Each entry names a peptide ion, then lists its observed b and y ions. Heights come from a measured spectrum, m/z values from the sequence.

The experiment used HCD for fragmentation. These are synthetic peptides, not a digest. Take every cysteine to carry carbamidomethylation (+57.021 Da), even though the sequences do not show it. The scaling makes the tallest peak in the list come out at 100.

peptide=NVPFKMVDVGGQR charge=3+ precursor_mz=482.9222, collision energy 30
175.119 = 5 (y1)
258.648 = 3 (y5^2)
303.178 = 2 (y2)
359.191 = 2 (b6^2)
360.199 = 12 (y3)
417.220 = 100 (y4)
466.239 = 3 (b8^2)
495.263 = 2 (y9^2)
516.289 = 34 (y5)
586.335 = 5 (b5)
617.324 = 3 (y11^2)
631.316 = 45 (y6)
666.858 = 2 (y12^2)
717.375 = 14 (b6)
730.384 = 9 (y7)
816.444 = 5 (b7)
861.425 = 10 (y8)
931.471 = 16 (b8)
989.520 = 1 (y9)

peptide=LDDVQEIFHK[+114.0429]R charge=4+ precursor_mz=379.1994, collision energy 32
175.119 = 32 (y1)
229.118 = 33 (b2)
272.161 = 5 (y5^3)
277.662 = 64 (y3^2)
315.175 = 3 (y6^3)
344.145 = 100 (b3)
351.196 = 44 (y4^2)
407.738 = 16 (y5^2)
417.257 = 65 (y2)
443.214 = 16 (b4)
472.259 = 13 (y6^2)
536.288 = 4 (y7^2)
554.316 = 97 (y3)
701.384 = 83 (y4)
814.468 = 15 (y5)
943.511 = 5 (y6)

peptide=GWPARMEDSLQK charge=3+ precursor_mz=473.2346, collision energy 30
147.113 = 10 (y1)
244.108 = 24 (b2)
275.171 = 4 (y2)
475.287 = 7 (y4)
503.753 = 1 (y8^2)
539.271 = 9 (y9^2)
587.798 = 100 (y10^2)
590.314 = 2 (y5)

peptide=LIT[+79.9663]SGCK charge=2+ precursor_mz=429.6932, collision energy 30
147.113 = 34 (y1)
227.175 = 56 (b2)
307.143 = 73 (y2)
364.165 = 37 (y3)
373.151 = 17 (y6^2)
408.189 = 8 (b3)
451.197 = 100 (y4)
632.211 = 36 (y5)
745.295 = 16 (y6)

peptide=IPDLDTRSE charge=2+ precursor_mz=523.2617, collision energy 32
211.144 = 3 (b2)
235.092 = 1 (y2)
326.171 = 6 (b3)
466.720 = 100 (y8^2)
492.241 = 33 (y4)
607.268 = 20 (y5)
720.352 = 31 (y6)
835.379 = 54 (y7)
932.432 = 38 (y8)

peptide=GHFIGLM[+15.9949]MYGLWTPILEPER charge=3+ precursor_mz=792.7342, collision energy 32
175.119 = 5 (y1)
195.088 = 9 (b2)
342.156 = 10 (b3)
386.694 = 2 (b7^2)
401.214 = 22 (y3)
427.243 = 26 (y7^2)
455.240 = 4 (b4)
477.766 = 7 (y8^2)
512.262 = 3 (b5)
530.257 = 13 (y4)
618.799 = 2 (b11^2)
625.346 = 6 (b6)
643.341 = 27 (y5)
711.839 = 2 (b12^2)
756.425 = 10 (y6)
762.362 = 2 (b13^2)
772.381 = 7 (b7)
853.478 = 100 (y7)
903.422 = 7 (b8)
954.525 = 26 (y8)
1066.485 = 4 (b9)
1123.506 = 12 (b10)
1140.605 = 18 (y9)
1236.590 = 12 (b11)
1253.689 = 1 (y10)
1310.710 = 4 (y11)
1422.670 = 2 (b12)

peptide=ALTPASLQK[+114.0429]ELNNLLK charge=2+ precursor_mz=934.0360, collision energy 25
147.113 = 2 (y1)
185.128 = 5 (b2)
260.197 = 5 (y2)
286.176 = 7 (b3)
373.281 = 2 (y3)
454.266 = 2 (b5)
487.324 = 2 (y4)
541.298 = 2 (b6)
601.367 = 4 (y5)
654.382 = 2 (b7)
707.407 = 2 (y11^2)
714.451 = 3 (y6)
782.441 = 5 (b8)
791.452 = 100 (y13^2)
804.441 = 2 (b14^2)
841.975 = 29 (y14^2)
843.493 = 5 (y7)
860.983 = 2 (b15^2)
898.517 = 1 (y15^2)
1024.579 = 3 (b9)
1085.631 = 7 (y8)
1153.621 = 1 (b10)
1213.690 = 7 (y9)
1266.705 = 2 (b11)
1326.774 = 5 (y10)
1413.806 = 6 (y11)
1484.843 = 2 (y12)
1581.896 = 8 (y13)

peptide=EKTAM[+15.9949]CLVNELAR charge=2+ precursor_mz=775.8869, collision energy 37
175.119 = 40 (y1)
246.156 = 18 (y2)
258.145 = 37 (b2)
359.193 = 27 (b3)
359.240 = 28 (y3)
430.230 = 6 (b4)
488.283 = 14 (y4)
561.276 = 2 (y9^2)
602.326 = 59 (y5)
701.394 = 68 (y6)
711.366 = 4 (y12^2)
814.478 = 53 (y7)
974.509 = 100 (y8)
1121.544 = 16 (y9)
1192.581 = 16 (y10)
1293.629 = 14 (y11)

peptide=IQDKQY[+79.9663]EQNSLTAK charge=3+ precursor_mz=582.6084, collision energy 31
147.113 = 24 (y1)
218.150 = 28 (y2)
242.150 = 28 (b2)
319.198 = 40 (y3)
357.177 = 6 (b3)
381.211 = 1 (y7^2)
428.684 = 12 (b6^2)
432.282 = 15 (y4)
485.272 = 2 (b4)
493.205 = 10 (b7^2)
519.314 = 34 (y5)
557.234 = 6 (b8^2)
613.330 = 12 (b5)
614.256 = 5 (b9^2)
631.277 = 6 (y10^2)
633.357 = 52 (y6)
657.772 = 7 (b10^2)
695.324 = 29 (y11^2)
752.838 = 100 (y12^2)
761.415 = 25 (y7)
800.356 = 21 (b13^2)
816.867 = 10 (y13^2)
856.360 = 8 (b6)
890.458 = 14 (y8)
985.403 = 13 (b7)
1113.461 = 3 (b8)
1133.487 = 14 (y9)
1227.504 = 2 (b9)
1261.546 = 5 (y10)

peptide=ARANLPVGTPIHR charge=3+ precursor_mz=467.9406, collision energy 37
175.119 = 37 (y1)
207.116 = 2 (b4^2)
228.146 = 2 (b2)
261.661 = 11 (y4^2)
263.658 = 1 (b5^2)
299.183 = 1 (b3)
312.178 = 23 (y2)
413.226 = 38 (b4)
425.262 = 9 (y3)
522.315 = 47 (y4)
526.310 = 100 (b5)
623.362 = 6 (y5)
680.384 = 46 (y6)
722.431 = 6 (b7)
779.452 = 28 (y7)
876.505 = 5 (y8)
880.500 = 1 (b9)

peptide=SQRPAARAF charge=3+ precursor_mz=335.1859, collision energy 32
166.086 = 19 (y1)
186.603 = 5 (b3^2)
216.098 = 7 (b2)
237.123 = 8 (y2)
316.679 = 27 (y6^2)
372.199 = 16 (b3)
384.217 = 2 (b7^2)
393.224 = 9 (y3)
394.730 = 58 (y7^2)
458.759 = 59 (y8^2)
464.262 = 39 (y4)
535.299 = 48 (y5)
632.352 = 100 (y6)